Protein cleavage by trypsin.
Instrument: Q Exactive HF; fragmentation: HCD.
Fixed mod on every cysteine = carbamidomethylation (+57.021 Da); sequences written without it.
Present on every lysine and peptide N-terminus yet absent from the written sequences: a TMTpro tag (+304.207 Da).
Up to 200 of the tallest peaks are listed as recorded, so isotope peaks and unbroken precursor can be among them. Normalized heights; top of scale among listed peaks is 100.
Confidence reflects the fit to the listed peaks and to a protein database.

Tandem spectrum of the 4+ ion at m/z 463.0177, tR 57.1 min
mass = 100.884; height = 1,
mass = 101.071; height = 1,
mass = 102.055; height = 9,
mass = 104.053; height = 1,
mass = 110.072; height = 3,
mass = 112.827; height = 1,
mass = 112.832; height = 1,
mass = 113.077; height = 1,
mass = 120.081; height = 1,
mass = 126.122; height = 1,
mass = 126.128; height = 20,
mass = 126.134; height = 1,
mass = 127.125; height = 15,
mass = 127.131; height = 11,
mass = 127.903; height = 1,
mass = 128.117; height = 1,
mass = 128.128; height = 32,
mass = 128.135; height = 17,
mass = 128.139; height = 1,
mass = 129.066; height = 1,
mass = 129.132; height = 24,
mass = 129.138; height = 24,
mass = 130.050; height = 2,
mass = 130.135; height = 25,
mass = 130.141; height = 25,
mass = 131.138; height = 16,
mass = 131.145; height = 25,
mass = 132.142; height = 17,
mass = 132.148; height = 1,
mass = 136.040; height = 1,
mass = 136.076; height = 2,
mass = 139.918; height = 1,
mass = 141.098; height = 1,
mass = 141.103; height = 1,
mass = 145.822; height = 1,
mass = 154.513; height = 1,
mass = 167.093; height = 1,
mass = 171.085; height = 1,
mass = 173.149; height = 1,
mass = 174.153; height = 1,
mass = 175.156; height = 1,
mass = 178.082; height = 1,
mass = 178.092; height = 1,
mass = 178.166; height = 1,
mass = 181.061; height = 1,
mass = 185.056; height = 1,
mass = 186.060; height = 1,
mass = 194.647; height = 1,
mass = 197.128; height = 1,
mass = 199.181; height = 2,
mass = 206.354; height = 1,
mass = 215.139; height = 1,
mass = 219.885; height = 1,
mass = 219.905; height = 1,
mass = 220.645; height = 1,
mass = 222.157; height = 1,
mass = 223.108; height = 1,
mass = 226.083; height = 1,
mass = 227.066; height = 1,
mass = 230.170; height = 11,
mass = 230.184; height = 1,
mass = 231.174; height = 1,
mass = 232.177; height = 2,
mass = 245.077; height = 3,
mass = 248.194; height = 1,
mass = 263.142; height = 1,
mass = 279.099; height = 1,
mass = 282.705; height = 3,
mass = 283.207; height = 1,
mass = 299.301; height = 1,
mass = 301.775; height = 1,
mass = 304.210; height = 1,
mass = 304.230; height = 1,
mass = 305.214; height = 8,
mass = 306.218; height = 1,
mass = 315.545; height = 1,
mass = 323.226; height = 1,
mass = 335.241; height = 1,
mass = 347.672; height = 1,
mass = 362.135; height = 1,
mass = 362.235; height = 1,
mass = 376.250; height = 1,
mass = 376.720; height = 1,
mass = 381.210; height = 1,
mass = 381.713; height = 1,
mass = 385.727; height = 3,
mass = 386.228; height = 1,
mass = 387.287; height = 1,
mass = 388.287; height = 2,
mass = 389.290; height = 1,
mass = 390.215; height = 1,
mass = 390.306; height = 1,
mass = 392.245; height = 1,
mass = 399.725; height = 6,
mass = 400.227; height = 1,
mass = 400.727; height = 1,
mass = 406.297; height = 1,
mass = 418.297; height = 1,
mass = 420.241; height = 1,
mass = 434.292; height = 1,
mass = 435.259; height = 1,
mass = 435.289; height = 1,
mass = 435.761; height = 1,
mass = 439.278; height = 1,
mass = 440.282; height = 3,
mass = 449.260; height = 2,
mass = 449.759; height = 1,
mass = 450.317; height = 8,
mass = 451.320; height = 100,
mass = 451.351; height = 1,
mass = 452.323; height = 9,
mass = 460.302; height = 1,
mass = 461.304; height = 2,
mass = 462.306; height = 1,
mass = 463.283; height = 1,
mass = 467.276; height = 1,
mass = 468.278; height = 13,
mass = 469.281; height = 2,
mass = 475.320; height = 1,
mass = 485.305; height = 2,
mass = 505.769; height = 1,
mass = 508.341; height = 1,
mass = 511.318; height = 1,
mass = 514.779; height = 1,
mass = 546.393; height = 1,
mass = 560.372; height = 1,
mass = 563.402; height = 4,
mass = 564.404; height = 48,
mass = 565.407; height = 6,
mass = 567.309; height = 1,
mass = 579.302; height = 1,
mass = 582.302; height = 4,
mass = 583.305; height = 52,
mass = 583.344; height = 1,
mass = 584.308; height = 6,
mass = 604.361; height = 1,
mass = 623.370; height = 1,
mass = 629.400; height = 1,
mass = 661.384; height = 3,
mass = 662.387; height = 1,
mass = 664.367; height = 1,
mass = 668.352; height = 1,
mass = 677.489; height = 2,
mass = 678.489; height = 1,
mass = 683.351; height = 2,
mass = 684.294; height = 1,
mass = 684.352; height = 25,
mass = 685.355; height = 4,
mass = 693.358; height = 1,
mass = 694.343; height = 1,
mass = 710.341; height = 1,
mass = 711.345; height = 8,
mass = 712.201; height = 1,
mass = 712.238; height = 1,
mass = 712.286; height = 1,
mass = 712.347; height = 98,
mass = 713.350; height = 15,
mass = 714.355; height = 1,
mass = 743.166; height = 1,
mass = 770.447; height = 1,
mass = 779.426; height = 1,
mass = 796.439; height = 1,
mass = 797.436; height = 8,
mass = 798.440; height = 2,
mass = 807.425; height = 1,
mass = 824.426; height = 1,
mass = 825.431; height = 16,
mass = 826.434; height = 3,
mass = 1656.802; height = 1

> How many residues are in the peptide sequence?
Number of residues: 11.

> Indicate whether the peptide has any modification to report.
No, none to report.

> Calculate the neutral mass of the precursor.
M = (m/z − 1.00728) × 4 = 1848.042 Da.

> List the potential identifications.
1. GLEGHVMEQLK, 0.99

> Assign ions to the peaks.
| m/z | ion |
|---|---|
| 451.320 | y1 |
| 564.404 | y2 |
| 282.705 | y2²⁺ |
| 362.235 | b1 |
| 475.320 | b2 |
| 604.361 | b3 |
| 661.384 | b4 |
| 399.725 | b5²⁺ |
| 449.260 | b6²⁺ |
| 514.779 | b7²⁺ |
| 579.302 | b8²⁺ |
| 434.292 | y1-NH3 |
| 546.393 | y2-H2O |
| 505.769 | b7-H2O²⁺ |
| 101.071 | imm. Q |
| 102.055 | imm. E |
| 104.053 | imm. M |
| 110.072 | imm. H |
| 305.214 | cleaved tag |
| 126.122 | reporter ion |
| 126.128 | reporter ion |
| 126.134 | reporter ion |
| 127.125 | reporter ion |
| 127.131 | reporter ion |
| 128.128 | reporter ion |
| 128.135 | reporter ion |
| 128.139 | reporter ion |
| 129.132 | reporter ion |
| 129.138 | reporter ion |
| 130.135 | reporter ion |
| 130.141 | reporter ion |
| 131.138 | reporter ion |
| 131.145 | reporter ion |
| 132.142 | reporter ion |
| 132.148 | reporter ion |
| 283.207 | y2²⁺ 13C |
| 306.218 | cleaved tag 13C |
| 400.227 | b5²⁺ 13C |
| 400.727 | b5²⁺ 13C2 |
| 449.759 | b6²⁺ 13C |
| 452.323 | y1 13C |
| 565.407 | y2 13C |
| 662.387 | b4 13C |

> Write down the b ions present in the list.
b1, b2, b3, b4, b5, b6, b7 and b8.